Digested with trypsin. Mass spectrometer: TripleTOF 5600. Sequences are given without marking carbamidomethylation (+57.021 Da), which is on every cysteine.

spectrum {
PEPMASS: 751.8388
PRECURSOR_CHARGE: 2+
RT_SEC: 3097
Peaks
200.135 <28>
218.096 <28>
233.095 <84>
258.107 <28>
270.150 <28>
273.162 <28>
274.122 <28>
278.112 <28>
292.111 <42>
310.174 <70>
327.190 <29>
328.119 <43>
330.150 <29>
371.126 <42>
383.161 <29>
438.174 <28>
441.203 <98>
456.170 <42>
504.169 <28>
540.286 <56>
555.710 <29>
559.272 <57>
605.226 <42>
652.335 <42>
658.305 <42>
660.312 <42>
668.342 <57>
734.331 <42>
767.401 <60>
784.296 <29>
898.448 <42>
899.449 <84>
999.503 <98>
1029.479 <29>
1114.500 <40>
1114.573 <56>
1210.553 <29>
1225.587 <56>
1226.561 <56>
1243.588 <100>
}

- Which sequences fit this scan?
  MEQDTMVQVMYK
Confidence: 99%

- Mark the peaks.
  233.10 a(2) | 310.17 y(2) | 504.17 b(4) | 540.29 y(4) | 605.23 b(5) | 668.34 y(5) | 767.40 y(6) | 898.45 y(7) | 999.50 y(8)

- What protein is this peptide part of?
  CUB and zona pellucida-like domains 1, tandem duplicate 2 (cuzd1.2, A0A8C7W8U4), residues 619 to 630 (shared; other genes: 1).

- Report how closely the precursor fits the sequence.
  The calculated m/z comes out at 751.8380, for an error of +1.0 ppm.